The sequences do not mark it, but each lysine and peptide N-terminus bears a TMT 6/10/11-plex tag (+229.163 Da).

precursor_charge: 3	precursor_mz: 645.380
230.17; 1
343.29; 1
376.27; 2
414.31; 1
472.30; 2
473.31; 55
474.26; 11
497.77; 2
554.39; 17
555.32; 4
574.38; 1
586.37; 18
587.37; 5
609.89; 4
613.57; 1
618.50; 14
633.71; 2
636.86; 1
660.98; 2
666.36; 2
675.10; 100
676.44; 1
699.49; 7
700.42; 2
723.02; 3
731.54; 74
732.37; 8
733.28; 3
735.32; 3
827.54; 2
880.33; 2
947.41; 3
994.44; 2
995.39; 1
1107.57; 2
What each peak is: {"376.27": "y(1) +K", "473.31": "y(2) +P", "586.37": "y(3) +L", "699.49": "y(4) +I", "827.54": "y(5) +Q", "994.44": "b(6)", "1107.57": "b(7) +L", "554.39": "b(7)++", "618.50": "b(8)++ +Q", "675.10": "b(9)++ +I", "731.54": "b(10)++ +L", "474.26": "y(2) M+1", "700.42": "y(4) M+1", "995.39": "b(6) M+1"}
Likeliest peptide: NM[Oxidation]LQ[Deamidated]FNLQILPK
ID confidence: 0.50
Other contenders: NM[Oxidation]LQFN[Deamidated]LQILPK (0.30); N[Deamidated]M[Oxidation]LQFNLQILPK (0.15)
Species: Homo sapiens; Precursor neutral mass: 1933.118 Da

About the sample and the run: Sample from Homo sapiens. Proteins were subjected to digestion with trypsin. Instrument: Orbitrap Fusion Lumos, CID. MS2 resolution: low (0.5 m/z tolerance).